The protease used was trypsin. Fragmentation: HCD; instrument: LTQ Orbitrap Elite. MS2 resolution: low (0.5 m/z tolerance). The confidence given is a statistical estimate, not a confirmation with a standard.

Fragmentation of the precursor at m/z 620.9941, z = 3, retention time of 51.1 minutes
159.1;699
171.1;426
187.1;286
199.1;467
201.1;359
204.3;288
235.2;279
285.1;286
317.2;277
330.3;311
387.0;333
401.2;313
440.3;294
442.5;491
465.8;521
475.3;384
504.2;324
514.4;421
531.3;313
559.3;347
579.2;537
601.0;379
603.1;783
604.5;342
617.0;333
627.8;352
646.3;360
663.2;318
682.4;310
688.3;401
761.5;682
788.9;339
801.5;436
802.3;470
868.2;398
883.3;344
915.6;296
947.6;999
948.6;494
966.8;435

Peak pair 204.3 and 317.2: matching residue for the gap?
A residue mass of 113.1, that of leucine or isoleucine (L/I), matches the observed gap of 112.9.

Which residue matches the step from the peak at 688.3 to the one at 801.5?
The spacing of 113.2 matches leucine or isoleucine (L/I), whose residue mass is 113.1.

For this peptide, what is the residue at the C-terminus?
Lysine (K).

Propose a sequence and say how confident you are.
NKEAASSLIWDSIEIGK
Confidence: very high, 99%

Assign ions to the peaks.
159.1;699 imm. W
171.1;426 none
187.1;286 none
199.1;467 none
201.1;359 none
204.3;288 y2
235.2;279 none
285.1;286 none
317.2;277 y3
330.3;311 none
387.0;333 none
401.2;313 b8++
440.3;294 none
442.5;491 none
465.8;521 none
475.3;384 none
504.2;324 none
514.4;421 b5
531.3;313 none
559.3;347 y5
579.2;537 none
601.0;379 none
603.1;783 none
604.5;342 none
617.0;333 none
627.8;352 none
646.3;360 y6
663.2;318 none
682.4;310 none
688.3;401 b7
761.5;682 y7
788.9;339 none
801.5;436 b8
802.3;470 none
868.2;398 none
883.3;344 none
915.6;296 none
947.6;999 y8
948.6;494 y8 isotope
966.8;435 none

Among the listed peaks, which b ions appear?
b5, b7 and b8.

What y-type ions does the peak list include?
y2, y3, y5, y6, y7 and y8.

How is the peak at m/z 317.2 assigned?
The ion y3 gives the peak at m/z 317.2; it corresponds to the last 3 residues (IGK), charge 1+.

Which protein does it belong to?
4-hydroxy-3-methylbut-2-enyl diphosphate reductase (ispH, B8I2T6, Ruminiclostridium cellulolyticum), residues 461 to 477.